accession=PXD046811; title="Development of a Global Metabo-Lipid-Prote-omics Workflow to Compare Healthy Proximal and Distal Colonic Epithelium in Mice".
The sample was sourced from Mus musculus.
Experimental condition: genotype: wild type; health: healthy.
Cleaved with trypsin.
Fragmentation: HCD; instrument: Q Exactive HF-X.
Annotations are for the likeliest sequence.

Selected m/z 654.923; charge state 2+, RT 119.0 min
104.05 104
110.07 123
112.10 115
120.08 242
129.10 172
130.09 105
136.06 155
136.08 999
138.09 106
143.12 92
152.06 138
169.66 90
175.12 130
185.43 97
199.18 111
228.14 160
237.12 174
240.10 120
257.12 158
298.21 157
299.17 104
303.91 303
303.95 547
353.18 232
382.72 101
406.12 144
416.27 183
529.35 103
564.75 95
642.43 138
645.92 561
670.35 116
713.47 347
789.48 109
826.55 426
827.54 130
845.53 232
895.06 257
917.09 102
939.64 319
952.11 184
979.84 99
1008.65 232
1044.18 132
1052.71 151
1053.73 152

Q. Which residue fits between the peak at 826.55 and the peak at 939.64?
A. The observed gap, 113.09, agrees with the residue mass of leucine or isoleucine (L/I), 113.08.

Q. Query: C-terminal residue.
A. Arginine, i.e. R.

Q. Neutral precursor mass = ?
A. It is 1307.831 Da, since (m/z − 1.00728) × 2 gives that value.

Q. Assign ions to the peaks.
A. 175.12: y(1) +R, 529.35: y(4) +LLQ, 642.43: y(5) +L, 713.47: y(6) +A, 826.55: y(7) +L, 939.64: y(8) +L, 257.12: b(2) +QQ, 240.10: b(2)-NH3, 353.18: b(3)-NH3, 645.92: parent-H2O++, 298.21: int LLA

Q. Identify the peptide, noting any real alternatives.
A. QQLLLALLLQR
Confidence: confident, 99%

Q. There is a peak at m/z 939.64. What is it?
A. The peak at m/z 939.64 belongs to y(8), i.e. the last 8 residues (LLALLLQR), charge 1+.

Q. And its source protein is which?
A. Nesprin-2 (Syne2, Q6ZWQ0), residues 3514 to 3524.

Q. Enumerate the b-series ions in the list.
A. b2.

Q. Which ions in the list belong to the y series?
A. y1, y4, y5, y6, y7 and y8.